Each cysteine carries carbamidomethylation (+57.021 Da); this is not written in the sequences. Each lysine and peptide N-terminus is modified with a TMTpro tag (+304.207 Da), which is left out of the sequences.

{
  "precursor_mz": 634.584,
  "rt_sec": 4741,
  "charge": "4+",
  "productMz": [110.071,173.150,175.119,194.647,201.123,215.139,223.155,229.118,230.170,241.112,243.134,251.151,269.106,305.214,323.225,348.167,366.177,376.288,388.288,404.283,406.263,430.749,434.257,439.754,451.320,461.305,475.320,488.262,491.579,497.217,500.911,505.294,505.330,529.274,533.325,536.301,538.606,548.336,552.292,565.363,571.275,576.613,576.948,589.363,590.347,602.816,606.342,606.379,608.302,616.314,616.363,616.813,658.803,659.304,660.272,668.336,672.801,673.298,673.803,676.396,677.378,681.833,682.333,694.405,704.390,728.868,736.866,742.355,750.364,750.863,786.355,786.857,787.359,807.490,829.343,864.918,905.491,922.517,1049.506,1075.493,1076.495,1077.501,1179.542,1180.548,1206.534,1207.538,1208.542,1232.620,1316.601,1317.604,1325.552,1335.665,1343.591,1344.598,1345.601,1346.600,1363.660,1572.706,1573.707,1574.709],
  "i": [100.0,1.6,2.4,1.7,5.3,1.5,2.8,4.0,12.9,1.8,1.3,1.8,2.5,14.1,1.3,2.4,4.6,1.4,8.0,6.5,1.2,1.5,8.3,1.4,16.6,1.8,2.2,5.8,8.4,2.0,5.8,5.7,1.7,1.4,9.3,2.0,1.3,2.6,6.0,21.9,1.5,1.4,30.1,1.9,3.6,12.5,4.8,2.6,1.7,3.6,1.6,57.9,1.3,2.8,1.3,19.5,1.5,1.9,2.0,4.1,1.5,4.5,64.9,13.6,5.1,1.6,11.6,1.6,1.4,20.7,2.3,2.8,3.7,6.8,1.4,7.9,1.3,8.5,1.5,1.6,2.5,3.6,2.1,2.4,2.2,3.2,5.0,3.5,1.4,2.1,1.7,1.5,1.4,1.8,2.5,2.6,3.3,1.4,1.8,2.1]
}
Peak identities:
110.07: Imm-H
201.12: ID-CO internal
215.14: LE-CO internal
223.16: HI-CO internal
229.12: ID internal
241.11: MH-CO internal
243.13: LE internal
251.15: HI internal
269.11: MH internal
305.21: cleaved tag
366.18: HID internal
376.29: a1+
404.28: b1+
430.75: b5++
451.32: y1+
475.32: b2+
488.26: b6++
497.22: MHID internal
500.91: b10+++
538.61: b11+++
548.34: y2-NH3+
552.29: b7++
565.36: y2+
576.95: b12+++
589.36: b3+
608.30: b8-NH3++
616.81: b8++
676.40: y3-H2O+
677.38: y3-NH3+
682.33: b9++
694.41: y3+
704.39: b4+
742.36: b10-NH3++
750.86: b10++
807.49: y4+
864.92: b12++
905.49: y5-NH3+
922.52: y5+
1232.62: b8+
1335.67: a9+
1363.66: b9+
Putative peptide: VANDRDQEMHIDLENK - high, 99%
PTMs: only the fixed ones | Formula: C94[13C]14H177N27[15N]4O36S | Theoretical neutral mass: 2534.3044 Da | Taxon: Homo sapiens | Stretches of unproven order: none

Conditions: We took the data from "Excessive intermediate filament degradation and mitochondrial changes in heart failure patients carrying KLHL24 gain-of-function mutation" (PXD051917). This sample is of Homo sapiens origin. Proteolysis: trypsin. The mass spectrometer used was Orbitrap Exploris 480, with HCD as the fragmentation method.